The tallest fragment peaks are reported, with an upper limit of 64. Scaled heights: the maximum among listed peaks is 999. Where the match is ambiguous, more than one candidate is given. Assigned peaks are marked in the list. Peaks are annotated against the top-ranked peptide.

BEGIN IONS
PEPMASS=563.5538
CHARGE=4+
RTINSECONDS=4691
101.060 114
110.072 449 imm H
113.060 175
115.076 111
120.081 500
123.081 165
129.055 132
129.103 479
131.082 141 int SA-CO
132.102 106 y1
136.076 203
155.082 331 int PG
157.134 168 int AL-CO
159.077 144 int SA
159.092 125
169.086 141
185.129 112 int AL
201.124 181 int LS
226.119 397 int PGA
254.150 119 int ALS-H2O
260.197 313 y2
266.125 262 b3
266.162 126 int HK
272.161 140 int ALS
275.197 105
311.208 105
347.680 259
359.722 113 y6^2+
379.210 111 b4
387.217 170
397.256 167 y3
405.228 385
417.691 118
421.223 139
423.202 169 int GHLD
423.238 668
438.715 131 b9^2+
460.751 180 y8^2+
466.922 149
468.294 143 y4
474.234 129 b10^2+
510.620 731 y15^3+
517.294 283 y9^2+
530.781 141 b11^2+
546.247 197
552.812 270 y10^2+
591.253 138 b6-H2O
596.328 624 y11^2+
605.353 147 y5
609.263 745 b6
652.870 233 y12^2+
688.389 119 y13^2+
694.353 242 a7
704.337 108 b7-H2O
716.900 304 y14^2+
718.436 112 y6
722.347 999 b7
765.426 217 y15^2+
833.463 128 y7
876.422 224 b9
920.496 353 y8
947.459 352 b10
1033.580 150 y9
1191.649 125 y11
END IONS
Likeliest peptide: AGHLDDLPGALSALSDLHAHKL
Assignment confidence: 99%
Mods: none
Chemical formula: C99H159N29O31
Monoisotopic mass: 2250.1757 Da
Mass error: +4.6 ppm
Matched intensity: 71%
Cleavages seen: 18 of 21
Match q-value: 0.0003
Order not fixed by the main ion series: A1-H3

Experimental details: The sample analysed here came from Mus musculus. Conditions of this sample: material: brain; strain: C57BL/KS; genotype: Lepr db/+; health: lean control; time: age 15 weeks. No protease was used to prepare these peptides. Peptide fragmentation: HCD.